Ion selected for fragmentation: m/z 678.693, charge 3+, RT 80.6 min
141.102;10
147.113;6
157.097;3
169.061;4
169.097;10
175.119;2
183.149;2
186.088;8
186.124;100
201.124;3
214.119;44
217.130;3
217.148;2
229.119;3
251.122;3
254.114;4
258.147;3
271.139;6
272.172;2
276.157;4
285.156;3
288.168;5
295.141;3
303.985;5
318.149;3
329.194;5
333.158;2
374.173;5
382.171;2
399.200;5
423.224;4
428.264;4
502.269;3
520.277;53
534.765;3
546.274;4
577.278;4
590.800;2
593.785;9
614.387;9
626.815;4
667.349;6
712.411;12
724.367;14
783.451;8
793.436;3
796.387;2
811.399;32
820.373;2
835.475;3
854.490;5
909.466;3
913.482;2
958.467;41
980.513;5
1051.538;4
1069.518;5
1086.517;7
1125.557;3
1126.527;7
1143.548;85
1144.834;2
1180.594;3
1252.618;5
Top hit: DTVITHELAAEAAGNLVGPR, 0.90
PTMs: none | Calculated monoisotopic mass: 2033.0542 Da | Explained intensity: 10% | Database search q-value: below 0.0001 | Protein: Steroidogenic acute regulatory protein, mitochondrial (A0AAA9SJ06) | Residues: 163-182
Fragment annotation: {"175.12": "y1", "272.17": "y2", "329.19": "y3", "428.26": "y4", "590.80": "b11 2+", "667.35": "b6", "712.41": "y7", "783.45": "y8", "796.39": "b7", "854.49": "y9", "909.47": "b8", "980.51": "b9", "1051.54": "b10", "1180.59": "b11"}
Probably mixed in: NVGQFSGFPFEK (2+, m/z 678.83): y1 147.11, b2 214.12, b3 271.14, y2 276.16, b4 399.20, y3 423.22, y4 520.28, y6 724.37, y7 811.40, y8 958.47, y10 1143.55

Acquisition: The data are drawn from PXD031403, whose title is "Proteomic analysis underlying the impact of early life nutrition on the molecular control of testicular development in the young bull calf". Source species: Bos taurus. Recorded for this sample: material: testes parenchyma. Protein digestion was performed with trypsin. Spectra were acquired by HCD fragmentation; the instrument was Q Exactive.